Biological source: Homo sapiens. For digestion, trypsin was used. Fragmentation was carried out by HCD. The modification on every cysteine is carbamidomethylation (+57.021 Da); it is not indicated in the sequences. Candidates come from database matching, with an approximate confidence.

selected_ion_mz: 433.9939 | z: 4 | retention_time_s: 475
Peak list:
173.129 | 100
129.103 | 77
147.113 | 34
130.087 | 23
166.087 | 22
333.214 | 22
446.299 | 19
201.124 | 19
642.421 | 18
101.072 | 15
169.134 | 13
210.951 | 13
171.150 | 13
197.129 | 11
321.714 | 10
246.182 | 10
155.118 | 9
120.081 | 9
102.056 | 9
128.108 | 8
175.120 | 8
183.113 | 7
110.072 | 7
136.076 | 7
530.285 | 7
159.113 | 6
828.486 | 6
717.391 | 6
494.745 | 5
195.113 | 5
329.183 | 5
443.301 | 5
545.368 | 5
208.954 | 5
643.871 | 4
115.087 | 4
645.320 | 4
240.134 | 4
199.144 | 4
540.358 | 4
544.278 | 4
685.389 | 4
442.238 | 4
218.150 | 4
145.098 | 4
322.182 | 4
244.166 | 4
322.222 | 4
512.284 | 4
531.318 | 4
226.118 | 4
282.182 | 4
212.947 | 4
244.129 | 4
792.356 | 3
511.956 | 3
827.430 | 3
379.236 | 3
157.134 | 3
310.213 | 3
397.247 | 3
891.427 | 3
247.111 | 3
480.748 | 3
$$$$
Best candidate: TVVM[Oxidation]DKSKGEPVISVK [secure]
Formula: C75H133N19O25S | Bond coverage: 10 of 15 | From protein: Scaffold attachment factor B2 (SAFB2, Q14151) | Location: 571-586 | Order not fixed by the main ion series: T1-V2, D5-K8, G9-E10
Ion assignments: 102.056: imm(E), 129.103: y1-H2O, 130.087: y1-NH3, 147.113: y1, 169.134: internal PV-CO, 171.150: internal VV-CO, 173.129: a2, 183.113: b2-H2O, 197.129: internal PV, 199.144: internal VV, 201.124: b2, 244.129: internal DK, 246.182: y2, 247.111: internal VM[Oxidation], 282.182: b3-H2O, 310.213: internal PVI, 321.714: y6^2, 333.214: y3, 397.247: internal PVIS, 446.299: y4, 545.368: y5, 642.421: y6, 643.871: y12^2, 685.389: y13-CH4SO^2, 717.391: y13^2, 828.486: y8